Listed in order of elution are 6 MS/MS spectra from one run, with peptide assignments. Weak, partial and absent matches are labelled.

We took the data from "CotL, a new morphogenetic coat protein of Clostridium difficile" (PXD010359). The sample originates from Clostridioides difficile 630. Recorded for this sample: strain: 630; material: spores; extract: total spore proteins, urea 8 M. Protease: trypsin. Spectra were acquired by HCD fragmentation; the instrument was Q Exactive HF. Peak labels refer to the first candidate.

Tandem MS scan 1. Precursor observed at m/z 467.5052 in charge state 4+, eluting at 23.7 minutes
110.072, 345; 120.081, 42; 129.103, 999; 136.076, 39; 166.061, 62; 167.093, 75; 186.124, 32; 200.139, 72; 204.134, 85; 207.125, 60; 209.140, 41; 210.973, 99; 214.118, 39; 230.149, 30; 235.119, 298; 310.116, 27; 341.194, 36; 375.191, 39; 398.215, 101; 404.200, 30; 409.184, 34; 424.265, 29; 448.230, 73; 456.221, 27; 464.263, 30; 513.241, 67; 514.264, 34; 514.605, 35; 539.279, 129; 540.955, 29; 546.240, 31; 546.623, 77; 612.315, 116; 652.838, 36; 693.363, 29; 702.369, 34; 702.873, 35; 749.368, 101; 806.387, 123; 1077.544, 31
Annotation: imm H (110.072), y1-H2O (129.103), y2-H2O (186.124), y2 (204.134), b2 (230.149), y6++ (375.191), y3 (398.215), internal VDH[Carbamidomethyl] (409.184), internal PHVN (448.230), b4 (464.263), y4 (513.241), y14+++ (514.264), y10++ (539.279), internal HVDH[Carbamidomethyl] (546.240), y15+++ (546.623), y5 (612.315), y12++ (652.838), y13-H2O++ (693.363), y13++ (702.369), y13++ M+1 (702.873), y6 (749.368), y7 (806.387), y10 (1077.544)
Peptide: TKPHVNIGTIGHVDH[Carbamidomethyl]GK - 0.65

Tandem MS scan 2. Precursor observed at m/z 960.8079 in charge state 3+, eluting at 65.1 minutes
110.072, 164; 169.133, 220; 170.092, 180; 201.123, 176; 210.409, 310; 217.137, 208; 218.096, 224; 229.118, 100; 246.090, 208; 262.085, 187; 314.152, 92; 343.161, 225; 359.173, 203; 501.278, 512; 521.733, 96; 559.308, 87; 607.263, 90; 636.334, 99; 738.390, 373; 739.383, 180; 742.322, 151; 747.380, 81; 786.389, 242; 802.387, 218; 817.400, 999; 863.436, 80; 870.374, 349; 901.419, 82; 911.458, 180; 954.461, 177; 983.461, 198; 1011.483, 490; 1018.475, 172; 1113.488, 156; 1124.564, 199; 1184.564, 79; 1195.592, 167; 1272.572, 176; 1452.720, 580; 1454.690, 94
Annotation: imm H (110.072), a2 (201.123), b2 (229.118), b3 (343.161), y6 (607.263), y16-H2O++ (738.390), y16++ (747.380), y8 (817.400), y19++ (911.458), y9 (954.461), y10 (1011.483), y11 (1124.564), y12 (1195.592)
Peptide: DLNIDM[Oxidation]NKVNVN[Deamidated]GGAIAIGHPIGC[Carbamidomethyl]SGAR - 0.80; DLNIDM[Oxidation]NKVN[Deamidated]VNGGAIAIGHPIGC[Carbamidomethyl]SGAR - 0.05

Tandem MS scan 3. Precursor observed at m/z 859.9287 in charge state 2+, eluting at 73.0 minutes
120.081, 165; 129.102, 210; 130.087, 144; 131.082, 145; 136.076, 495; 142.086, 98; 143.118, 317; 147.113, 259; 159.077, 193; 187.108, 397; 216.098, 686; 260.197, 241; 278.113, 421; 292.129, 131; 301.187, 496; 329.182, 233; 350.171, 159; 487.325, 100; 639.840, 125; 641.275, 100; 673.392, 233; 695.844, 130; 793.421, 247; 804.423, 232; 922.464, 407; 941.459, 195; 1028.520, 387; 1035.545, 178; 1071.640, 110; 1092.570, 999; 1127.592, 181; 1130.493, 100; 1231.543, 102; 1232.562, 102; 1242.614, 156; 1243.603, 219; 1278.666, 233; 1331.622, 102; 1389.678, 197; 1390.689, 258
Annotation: imm F (120.081), y1-H2O (129.102), y1-NH3 (130.087), a2 (131.082), y1 (147.113), b2 (159.077), b3 (216.098), y2 (260.197), a4 (301.187), b4 (329.182), y4 (487.325), y6 (673.392), y7 (804.423), y9 (1028.520), y10 (1127.592), b12 (1231.543), y11 (1242.614), y12 (1389.678), y12 M+1 (1390.689)
Peptide: SAGIFDVSHMGEVQIK isolated at M+1 - 0.90

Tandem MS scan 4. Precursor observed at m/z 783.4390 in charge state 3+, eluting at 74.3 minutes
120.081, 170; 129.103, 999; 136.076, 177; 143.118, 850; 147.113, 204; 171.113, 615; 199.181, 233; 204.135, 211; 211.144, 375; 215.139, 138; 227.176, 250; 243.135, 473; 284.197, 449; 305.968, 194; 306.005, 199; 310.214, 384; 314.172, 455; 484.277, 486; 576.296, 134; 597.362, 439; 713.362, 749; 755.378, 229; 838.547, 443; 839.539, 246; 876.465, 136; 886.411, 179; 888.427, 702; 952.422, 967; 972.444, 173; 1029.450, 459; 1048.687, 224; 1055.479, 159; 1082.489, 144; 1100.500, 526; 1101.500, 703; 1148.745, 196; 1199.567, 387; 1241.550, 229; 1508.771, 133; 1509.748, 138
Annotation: y1-H2O (129.103), a2 (143.118), y1 (147.113), b2 (171.113), y2 (204.135), internal LP (211.144), internal IE-CO (215.139), internal IE (243.135), b3 (284.197), internal PLV (310.214), internal IEA (314.172), b5 (484.277), y5 (576.296), b6 (597.362), y6 (713.362), b8 (838.547), y9 (972.444), y10 (1029.450), b10 (1048.687), y11-H2O (1082.489), y11 (1100.500), y11 M+1 (1101.500), y12 (1199.567), y15 (1508.771)
Peptide: AVIEAIKLPLVVAGSGN[Deamidated]HEKDGK isolated at M+2 - 0.90

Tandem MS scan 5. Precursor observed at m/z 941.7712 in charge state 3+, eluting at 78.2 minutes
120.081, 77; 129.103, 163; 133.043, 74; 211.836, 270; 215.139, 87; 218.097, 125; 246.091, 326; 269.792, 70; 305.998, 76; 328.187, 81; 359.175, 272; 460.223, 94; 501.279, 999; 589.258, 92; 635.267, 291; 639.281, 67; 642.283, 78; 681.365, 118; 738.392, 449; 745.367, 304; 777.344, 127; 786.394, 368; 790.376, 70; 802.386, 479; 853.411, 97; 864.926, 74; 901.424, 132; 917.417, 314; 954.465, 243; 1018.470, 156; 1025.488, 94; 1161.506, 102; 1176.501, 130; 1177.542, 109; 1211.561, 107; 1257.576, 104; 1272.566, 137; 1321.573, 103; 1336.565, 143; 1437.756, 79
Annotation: imm C(cam) (133.043), internal IT (215.139), a2 (218.097), b2 (246.091), b3 (359.175), b4 (460.223), y4 (501.279), y6-CH4SO (681.365), y7-CH4SO (738.392), y6 (745.367), y7 (802.386), y8 (917.417), y9-CH4SO (954.465), y9 (1018.470), b12 (1161.506), y12-CH4SO (1272.566), y12 (1336.565)
Peptide: NMITGAAQMDGAILVC[Carbamidomethyl]SATDGPM[Oxidation]PQTR isolated at M+1 - 0.90

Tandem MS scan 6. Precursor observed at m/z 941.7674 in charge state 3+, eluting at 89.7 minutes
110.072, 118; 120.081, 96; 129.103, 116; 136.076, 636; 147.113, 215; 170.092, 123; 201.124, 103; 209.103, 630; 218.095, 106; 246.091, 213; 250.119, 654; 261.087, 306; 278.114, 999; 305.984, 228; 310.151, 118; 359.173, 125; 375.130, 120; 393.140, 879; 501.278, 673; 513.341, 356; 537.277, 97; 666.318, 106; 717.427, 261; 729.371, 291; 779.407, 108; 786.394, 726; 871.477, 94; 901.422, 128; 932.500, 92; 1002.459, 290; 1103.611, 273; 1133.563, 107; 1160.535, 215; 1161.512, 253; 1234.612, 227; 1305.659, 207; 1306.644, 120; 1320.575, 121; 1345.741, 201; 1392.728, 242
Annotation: a2 (218.095), b2 (246.091), b3 (359.173), y4 (501.278), y6 (729.371), y7 (786.394), y8 (901.422), y9 (1002.459), y11 (1160.535), y12 (1320.575)
Peptide: NMITGAAQM[Oxidation]DGAILVC[Carbamidomethyl]SATDGPMPQTR isolated at M+1 - 0.85; NMITGAAQ[Deamidated]M[Oxidation]DGAILVC[Carbamidomethyl]SATDGPMPQTR - 0.05
A deamidated peptide is hard to tell from a heavier isotope of the unmodified one.